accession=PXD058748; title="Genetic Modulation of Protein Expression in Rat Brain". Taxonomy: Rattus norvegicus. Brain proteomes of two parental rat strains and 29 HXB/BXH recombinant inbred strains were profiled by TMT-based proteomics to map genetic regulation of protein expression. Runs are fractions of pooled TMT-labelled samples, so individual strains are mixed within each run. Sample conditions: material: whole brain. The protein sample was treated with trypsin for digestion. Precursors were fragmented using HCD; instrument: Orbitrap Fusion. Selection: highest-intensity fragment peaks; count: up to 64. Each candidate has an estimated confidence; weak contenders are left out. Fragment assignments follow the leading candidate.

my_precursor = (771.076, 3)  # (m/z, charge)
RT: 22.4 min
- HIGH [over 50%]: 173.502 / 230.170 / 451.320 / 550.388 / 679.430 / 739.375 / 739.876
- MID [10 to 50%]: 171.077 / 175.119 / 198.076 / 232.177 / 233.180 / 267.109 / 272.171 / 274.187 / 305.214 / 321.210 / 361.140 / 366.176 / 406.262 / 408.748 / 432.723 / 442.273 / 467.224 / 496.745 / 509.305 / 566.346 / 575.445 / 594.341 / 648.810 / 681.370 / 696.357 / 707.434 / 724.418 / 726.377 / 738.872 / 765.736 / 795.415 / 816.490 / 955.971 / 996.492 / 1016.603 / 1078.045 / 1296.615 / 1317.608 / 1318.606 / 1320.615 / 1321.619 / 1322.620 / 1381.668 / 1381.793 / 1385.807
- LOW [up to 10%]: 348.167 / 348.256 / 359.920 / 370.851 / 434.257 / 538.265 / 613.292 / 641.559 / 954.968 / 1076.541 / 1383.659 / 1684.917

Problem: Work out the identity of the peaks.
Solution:
- 451.320: y1
- 550.388: y2
- 679.430: y3
- 305.214: intact tag
- 408.748: y4(2+)
- 406.262: b1
- 816.490: y4
- 681.370: b4
- 795.415: b5
- 594.341: b3
- 996.492: b7
- 566.346: a3
- 366.176: HEV internal
- 1016.603: y6
- 467.224: SLHE internal
- 348.167: HEV-18 internal

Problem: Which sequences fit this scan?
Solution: (tmtpro)-TSTSNSNNNASLHEVK(tmtpro)
Confidence: 0.99

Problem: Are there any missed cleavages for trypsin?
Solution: There are none.

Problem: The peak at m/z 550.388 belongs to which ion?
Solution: mz=550.388; ion=y2; description=the last 2 residues (VK), charge 1+

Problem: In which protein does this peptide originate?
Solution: Coiled coil domain containing 88A (Ccdc88a, A0ABK0LW68), residues 1594 to 1609.